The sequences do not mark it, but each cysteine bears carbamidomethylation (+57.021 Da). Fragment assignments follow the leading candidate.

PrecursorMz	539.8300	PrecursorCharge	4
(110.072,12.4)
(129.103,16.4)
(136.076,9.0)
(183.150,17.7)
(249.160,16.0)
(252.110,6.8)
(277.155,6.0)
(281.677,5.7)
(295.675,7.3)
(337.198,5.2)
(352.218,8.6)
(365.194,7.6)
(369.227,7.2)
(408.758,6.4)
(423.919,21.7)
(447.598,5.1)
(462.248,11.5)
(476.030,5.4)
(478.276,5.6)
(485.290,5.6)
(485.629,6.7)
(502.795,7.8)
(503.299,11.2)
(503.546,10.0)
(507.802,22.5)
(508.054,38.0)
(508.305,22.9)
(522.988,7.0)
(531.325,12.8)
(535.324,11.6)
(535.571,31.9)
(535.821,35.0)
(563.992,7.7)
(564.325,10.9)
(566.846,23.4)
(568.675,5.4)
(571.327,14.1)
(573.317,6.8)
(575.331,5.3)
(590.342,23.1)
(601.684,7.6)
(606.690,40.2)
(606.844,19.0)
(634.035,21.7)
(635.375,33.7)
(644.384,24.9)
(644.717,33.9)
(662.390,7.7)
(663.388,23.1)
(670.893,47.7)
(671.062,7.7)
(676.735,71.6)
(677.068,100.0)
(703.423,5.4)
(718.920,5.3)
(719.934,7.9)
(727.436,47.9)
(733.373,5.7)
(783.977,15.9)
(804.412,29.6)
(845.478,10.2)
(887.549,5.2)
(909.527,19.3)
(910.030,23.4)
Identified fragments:
531.325 → y9^2+
566.846 → y10^2+
635.375 → y11^2+
423.919 → y11^3+
670.893 → y12^2+
447.598 → y12^3+
727.436 → y13^2+
485.290 → y13^3+
783.977 → y14^2+
522.988 → y14^3+
568.675 → y15^3+
909.527 → y17^2+
606.690 → y17^3+
644.384 → y18^3+
676.735 → y19^3+
507.802 → y19^4+
590.342 → b6
295.675 → b6^2+
703.423 → b7
352.218 → b7^2+
408.758 → b8^2+
887.549 → b9
129.103 → y1-H2O
718.920 → y13-NH3^2+
573.317 → b6-NH3
535.324 → precursor-H2O^4+
535.571 → precursor-NH3^4+
252.110 → int GGH
365.194 → int IGGH
462.248 → int PIGGH
575.331 → int PIGGHI
110.072 → imm. H
508.054 → y19^4+ 13C
508.305 → y19^4+ 13C2
535.821 → precursor-NH3^4+ 13C
644.717 → y18^3+ 13C
677.068 → y19^3+ 13C
910.030 → y17^2+ 13C
Assignment: KPIGGHILAHASTTRISLRK
Probability correct: 90%
Modifications: none | Error: +9.6 ppm | Matched intensity: 74% | From protein: Meiotic recombination protein DMC1/LIM15 homolog (DMC1, Q14565) | Protein's organism: Homo sapiens | Order not shown by the fragments: S12-K20

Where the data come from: Sample organism: Homo sapiens. The peptides result from digestion with trypsin. Fragmentation used: HCD.